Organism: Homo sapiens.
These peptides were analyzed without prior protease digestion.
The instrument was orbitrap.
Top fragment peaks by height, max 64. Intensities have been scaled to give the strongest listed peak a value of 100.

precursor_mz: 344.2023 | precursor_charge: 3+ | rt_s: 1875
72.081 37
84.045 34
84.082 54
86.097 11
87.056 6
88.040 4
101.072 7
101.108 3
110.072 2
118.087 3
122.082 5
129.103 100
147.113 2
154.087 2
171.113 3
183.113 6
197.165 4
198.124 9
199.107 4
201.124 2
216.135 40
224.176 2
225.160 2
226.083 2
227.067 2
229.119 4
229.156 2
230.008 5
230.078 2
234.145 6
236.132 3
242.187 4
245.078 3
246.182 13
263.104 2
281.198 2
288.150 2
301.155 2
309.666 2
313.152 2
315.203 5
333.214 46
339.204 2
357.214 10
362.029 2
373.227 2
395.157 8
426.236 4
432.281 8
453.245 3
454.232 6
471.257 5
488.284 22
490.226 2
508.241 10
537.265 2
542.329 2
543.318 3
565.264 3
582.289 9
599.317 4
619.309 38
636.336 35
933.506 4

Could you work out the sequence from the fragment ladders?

The 3+ precursor at m/z 344.2023 corresponds to a neutral mass of 1029.585 Da.

y ladder as read from the C-terminus, with water plus a proton (19.018) as the base:
y1 118.087: +99.069 = V
y2 246.182: +128.095 = K
y3 333.214: +87.032 = S
y4 432.281: +99.067 = V
Gap from the last y ion to MH+: 598.31 = unidentified residues

b ladder as read from the N-terminus, with a proton (1.007) as the base:
b2 242.187: +241.180 = a gap that may be K + L/I (this step gives no order)
b3 357.214: +115.027 = D
b4 471.257: +114.043 = N
b5 599.317: +128.060 = Q

Result: [241.180]DNQVSKV, incomplete where a mass is shown.

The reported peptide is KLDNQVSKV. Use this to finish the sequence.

Gap 241.180 -> KL (241.179)
The peptide's calculated mass is 1029.582 Da.

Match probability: 95%
Peak assignments: Imm-V = 72.081, Imm-Q-NH3 = 84.045, Imm-K-NH3 = 84.082, Imm-L/I = 86.097, Imm-N = 87.056, Imm-D = 88.040, Imm-Q = 101.072, a1 = 101.108, y1 = 118.087, b2-H2O = 224.176, b2-NH3 = 225.160, y2-NH3 = 229.156, b4++ = 236.132, b2 = 242.187, y2 = 246.182, y3-H2O = 315.203, y3 = 333.214, b3-H2O = 339.204, b3 = 357.214, y4 = 432.281, b4-H2O = 453.245, b4-NH3 = 454.232, b4 = 471.257, y5-H2O = 542.329, y5-NH3 = 543.318, b5-NH3 = 582.289, b5 = 599.317